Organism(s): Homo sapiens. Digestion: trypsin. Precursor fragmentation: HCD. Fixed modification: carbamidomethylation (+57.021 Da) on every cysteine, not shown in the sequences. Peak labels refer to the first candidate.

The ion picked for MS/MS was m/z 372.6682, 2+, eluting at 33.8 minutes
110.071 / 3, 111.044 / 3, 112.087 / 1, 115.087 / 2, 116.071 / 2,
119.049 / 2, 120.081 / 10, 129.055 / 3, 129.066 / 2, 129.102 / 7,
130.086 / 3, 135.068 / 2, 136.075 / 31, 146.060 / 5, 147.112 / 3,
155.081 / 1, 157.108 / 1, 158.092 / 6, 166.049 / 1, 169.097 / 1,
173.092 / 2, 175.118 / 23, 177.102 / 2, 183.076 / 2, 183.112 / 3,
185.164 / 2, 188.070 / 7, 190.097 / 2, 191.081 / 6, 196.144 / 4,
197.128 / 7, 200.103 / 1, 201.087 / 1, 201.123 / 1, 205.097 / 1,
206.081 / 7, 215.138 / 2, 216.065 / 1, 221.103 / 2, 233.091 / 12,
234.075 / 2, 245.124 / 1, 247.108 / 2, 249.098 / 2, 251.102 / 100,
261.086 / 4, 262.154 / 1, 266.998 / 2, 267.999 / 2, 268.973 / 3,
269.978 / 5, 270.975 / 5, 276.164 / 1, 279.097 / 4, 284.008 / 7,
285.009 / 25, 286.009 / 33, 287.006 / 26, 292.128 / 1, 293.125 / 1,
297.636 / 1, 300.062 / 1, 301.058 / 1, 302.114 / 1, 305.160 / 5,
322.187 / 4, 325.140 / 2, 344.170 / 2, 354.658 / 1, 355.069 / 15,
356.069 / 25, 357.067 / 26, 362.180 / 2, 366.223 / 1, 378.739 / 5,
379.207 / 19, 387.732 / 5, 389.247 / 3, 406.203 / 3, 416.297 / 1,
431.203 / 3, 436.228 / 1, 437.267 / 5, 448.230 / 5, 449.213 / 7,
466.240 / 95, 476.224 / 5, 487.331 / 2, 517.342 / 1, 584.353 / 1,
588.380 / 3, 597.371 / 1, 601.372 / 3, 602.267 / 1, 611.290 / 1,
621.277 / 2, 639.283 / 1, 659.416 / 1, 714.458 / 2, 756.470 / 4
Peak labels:
175.118	y1 +R
322.187	y2 +F
379.207	y3 +G
466.240	y4 +S
279.097	b2 +DY
157.108	y1-H2O
158.092	y1-NH3
305.160	y2-NH3
362.180	y3-NH3
448.230	y4-H2O
449.213	y4-NH3
611.290	y5-H2O
261.086	b2-H2O
251.102	a2
177.102	int(GF-CO)
205.097	int(GF)
292.128	int(SGF)
112.087	imm(R-NH3)
120.081	imm(F)
136.075	imm(Y)
Shortlist:
1. DYSGFR (0.90)
Modified residues: none
Molecular formula: C33H45N9O11
Monoisotopic mass: 743.3239 Da
Cleavages seen: 4 of 5
Source protein: La-related protein 4 (LARP4, Q71RC2)
Position in protein: 675-680
Organism: Homo sapiens
Residues whose order the peaks leave open: D1-Y2